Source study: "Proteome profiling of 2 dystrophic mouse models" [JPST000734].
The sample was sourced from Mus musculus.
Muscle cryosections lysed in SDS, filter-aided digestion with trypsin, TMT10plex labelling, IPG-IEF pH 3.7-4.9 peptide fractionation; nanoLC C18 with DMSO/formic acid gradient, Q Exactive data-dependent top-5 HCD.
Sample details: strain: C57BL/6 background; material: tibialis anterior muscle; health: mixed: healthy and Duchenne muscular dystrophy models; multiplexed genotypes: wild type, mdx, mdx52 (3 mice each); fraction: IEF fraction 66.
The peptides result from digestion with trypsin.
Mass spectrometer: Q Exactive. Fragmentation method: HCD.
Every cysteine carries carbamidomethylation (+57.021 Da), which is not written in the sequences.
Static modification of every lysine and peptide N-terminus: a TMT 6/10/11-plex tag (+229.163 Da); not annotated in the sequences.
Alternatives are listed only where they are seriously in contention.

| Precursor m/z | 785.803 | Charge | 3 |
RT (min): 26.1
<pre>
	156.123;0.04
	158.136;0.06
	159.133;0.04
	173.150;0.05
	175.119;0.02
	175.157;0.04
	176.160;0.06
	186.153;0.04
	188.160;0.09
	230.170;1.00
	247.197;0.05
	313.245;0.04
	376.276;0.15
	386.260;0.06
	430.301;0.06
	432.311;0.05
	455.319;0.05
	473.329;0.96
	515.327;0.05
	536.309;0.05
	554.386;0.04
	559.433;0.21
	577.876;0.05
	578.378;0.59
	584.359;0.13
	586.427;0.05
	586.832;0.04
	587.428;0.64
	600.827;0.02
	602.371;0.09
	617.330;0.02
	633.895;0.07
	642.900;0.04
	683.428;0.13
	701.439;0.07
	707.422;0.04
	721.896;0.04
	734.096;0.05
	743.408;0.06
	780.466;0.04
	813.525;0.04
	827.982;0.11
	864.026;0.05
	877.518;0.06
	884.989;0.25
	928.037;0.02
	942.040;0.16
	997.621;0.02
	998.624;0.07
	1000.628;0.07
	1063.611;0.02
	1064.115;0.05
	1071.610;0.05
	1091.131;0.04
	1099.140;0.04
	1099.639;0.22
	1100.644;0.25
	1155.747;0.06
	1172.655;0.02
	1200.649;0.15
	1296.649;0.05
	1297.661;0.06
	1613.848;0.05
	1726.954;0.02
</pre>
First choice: KPEEEEPKVEPK - confident
PTMs: only the fixed ones | Molecular formula: C95[13C]16H183N19[15N]4O31 | Calculated monoisotopic mass: 2354.3869 Da | Share of listed intensity explained: 71% | Bonds covered: 9 of 11 | Protein: Titin (Ttn, A2ASS6) | Organism: Mus musculus
Peaks accounted for: 230.170 (whole tag) | 376.276 (y1) | 455.319 (y2-H2O) | 473.329 (y2) | 536.309 (b5++) | 554.386 (PKV internal) | 559.433 (a1) | 578.378 (y6++) | 584.359 (y3-H2O) | 587.428 (b1) | 600.827 (b6++) | 602.371 (y3) | 633.895 (y7-H2O++) | 642.900 (y7++) | 683.428 (y4-H2O) | 701.439 (y4) | 707.422 (y8++) | 813.525 (b3) | 827.982 (b8++) | 877.518 (b9++) | 884.989 (y11++) | 942.040 (b10++) | 1071.610 (b5) | 1155.747 (y6) | 1172.655 (a6) | 1200.649 (b6)